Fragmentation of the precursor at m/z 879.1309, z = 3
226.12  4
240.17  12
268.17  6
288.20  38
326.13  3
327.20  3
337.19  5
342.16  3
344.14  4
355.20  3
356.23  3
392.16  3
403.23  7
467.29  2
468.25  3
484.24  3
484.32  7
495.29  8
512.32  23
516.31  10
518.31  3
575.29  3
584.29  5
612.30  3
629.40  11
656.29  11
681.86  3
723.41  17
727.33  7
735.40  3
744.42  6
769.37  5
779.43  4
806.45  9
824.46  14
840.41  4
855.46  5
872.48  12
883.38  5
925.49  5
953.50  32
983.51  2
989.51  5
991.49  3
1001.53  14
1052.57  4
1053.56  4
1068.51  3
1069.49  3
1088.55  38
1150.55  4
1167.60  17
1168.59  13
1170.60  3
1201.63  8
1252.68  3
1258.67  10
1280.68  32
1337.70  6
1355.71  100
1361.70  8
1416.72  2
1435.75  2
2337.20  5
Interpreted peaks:
m/z 1355.71: y12
m/z 288.20: y2
m/z 1088.55: y9
m/z 953.50: b9
m/z 1280.68: b12
m/z 512.32: b5
m/z 723.41: b7
m/z 1167.60: b11
m/z 824.46: b8
m/z 1001.53: y8
m/z 872.48: y7
m/z 629.40: y5
m/z 656.29: int. PNTEVD
m/z 516.31: y4
m/z 1258.67: y11
m/z 806.45: b8-H2O
m/z 495.29: b5-NH3
m/z 1201.63: y10
m/z 403.23: y3
m/z 484.32: a5
m/z 744.42: y6
m/z 268.17: b3-NH3
m/z 1337.70: y12-H2O
m/z 855.46: y7-NH3
m/z 1053.56: y19-H2O++
m/z 1052.57: b10
m/z 344.14: int. EVD
m/z 1150.55: b11-NH3
m/z 355.20: int. PGLS
m/z 1252.68: a12
m/z 612.30: int. PGLSEQ
m/z 468.25: b9-H2O++
m/z 327.20: int. VNL
m/z 575.29: b11-H2O++
m/z 983.51: y8-H2O
Candidates, best first:
  KGVNLPNTEVDLPGLSEQDLLDLR | 99%
Modifications: none
Calculated mass: 2634.3865 Da
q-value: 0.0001
Precursor neutral mass: 2634.371 Da
Order not shown by the fragments: K1-L5, P6-N7, L23-R24

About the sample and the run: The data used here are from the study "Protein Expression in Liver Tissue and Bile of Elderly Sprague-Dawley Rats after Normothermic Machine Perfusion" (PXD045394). In terms of species, the sample is from Rattus norvegicus. Experimental condition: strain: Sprague-Dawley; material: liver tissue. Proteolytic enzyme: trypsin. The experiment used impact II as its mass spectrometer.